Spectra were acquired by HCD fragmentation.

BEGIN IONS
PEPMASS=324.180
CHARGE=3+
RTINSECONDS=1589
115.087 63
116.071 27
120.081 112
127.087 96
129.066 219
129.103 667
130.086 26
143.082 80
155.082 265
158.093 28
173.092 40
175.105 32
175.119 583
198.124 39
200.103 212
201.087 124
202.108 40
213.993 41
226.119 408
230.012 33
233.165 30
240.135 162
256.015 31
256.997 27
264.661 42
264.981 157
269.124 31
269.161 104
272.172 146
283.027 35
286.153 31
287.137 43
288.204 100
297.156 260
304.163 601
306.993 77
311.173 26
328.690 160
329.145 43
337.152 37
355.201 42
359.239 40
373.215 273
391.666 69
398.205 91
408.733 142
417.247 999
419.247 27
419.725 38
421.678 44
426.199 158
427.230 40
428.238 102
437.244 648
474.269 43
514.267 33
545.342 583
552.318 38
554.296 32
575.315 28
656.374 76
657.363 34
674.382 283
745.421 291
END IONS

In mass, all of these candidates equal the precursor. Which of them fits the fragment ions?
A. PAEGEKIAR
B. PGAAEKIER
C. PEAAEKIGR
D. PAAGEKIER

Chosen: B (PGAAEKIER).

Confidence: high
Peak annotations:
ion	m/z
int(AA-28)	115.087
a2	127.087
int(GA)	129.066
int(AA)	143.082
b2	155.082
y1-17	158.093
int(AE-28)	173.092
y1	175.119
a3	198.124
int(GAA)	200.103
int(AE)	201.087
b3	226.119
y4-17(2+)	264.661
a4	269.161
y2-18	286.153
y2-17	287.137
b4	297.156
y2	304.163
y5-18(2+)	328.690
int(GAAE)	329.145
y6(2+)	373.215
a5	398.205
y7(2+)	408.733
y3	417.247
b5	426.199
y8-18(2+)	428.238
y8(2+)	437.244
y4	545.342
b6	554.296
y5-18	656.374
y5-17	657.363
y5	674.382
y6	745.421